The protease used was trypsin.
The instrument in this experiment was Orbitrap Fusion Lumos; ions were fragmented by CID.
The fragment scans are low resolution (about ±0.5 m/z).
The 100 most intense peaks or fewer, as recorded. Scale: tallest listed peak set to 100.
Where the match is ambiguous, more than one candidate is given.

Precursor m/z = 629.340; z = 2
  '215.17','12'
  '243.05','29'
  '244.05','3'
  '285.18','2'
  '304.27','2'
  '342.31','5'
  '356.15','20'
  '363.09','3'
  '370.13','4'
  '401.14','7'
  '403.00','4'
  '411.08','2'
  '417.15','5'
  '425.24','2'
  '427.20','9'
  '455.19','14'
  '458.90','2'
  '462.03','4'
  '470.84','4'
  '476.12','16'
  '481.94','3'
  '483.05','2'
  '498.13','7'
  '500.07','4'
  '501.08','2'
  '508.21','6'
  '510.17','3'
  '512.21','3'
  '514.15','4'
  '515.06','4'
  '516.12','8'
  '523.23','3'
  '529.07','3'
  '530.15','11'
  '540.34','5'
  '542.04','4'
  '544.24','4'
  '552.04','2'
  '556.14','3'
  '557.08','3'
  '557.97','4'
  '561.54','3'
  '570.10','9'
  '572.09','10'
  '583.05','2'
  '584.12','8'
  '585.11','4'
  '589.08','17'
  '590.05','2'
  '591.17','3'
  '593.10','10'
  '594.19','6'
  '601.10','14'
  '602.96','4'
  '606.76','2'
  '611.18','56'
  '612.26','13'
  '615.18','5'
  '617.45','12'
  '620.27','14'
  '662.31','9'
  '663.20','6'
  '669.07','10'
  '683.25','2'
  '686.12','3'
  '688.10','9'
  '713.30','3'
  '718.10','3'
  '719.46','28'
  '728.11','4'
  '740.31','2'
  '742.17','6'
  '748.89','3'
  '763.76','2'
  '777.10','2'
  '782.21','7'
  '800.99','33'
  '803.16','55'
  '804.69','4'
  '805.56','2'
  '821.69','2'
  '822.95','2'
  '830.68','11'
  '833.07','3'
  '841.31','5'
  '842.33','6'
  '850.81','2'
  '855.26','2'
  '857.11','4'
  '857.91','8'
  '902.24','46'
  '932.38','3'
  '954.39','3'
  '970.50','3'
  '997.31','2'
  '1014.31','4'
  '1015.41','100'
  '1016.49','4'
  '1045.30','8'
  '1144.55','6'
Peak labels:
- y3, 476.12
- y4, 589.08
- y5, 688.10
- y6, 803.16
- y7, 902.24
- y8, 1015.41
- y9, 1144.55
- b2, 243.05
- b3, 356.15
- b4, 455.19
- b5, 570.10
- b6, 669.07
- b7, 782.21
- y4-NH3, 572.09
- y8-H2O, 997.31
- b5-H2O, 552.04
- a4, 427.20
- parent-H2O++, 620.27
- y4 iso1, 590.05
- y8 iso1, 1016.49
Proposed peptide: IELVDVIC[Nethylmaleimide]TK (confidence 99%)
PTMs: N-ethylmaleimide on C8; Chemical formula: C56H96N12O18S; Calculated mass: 1256.6686 Da; Cleavages seen: 7 of 9; Measured neutral mass: 1256.665 Da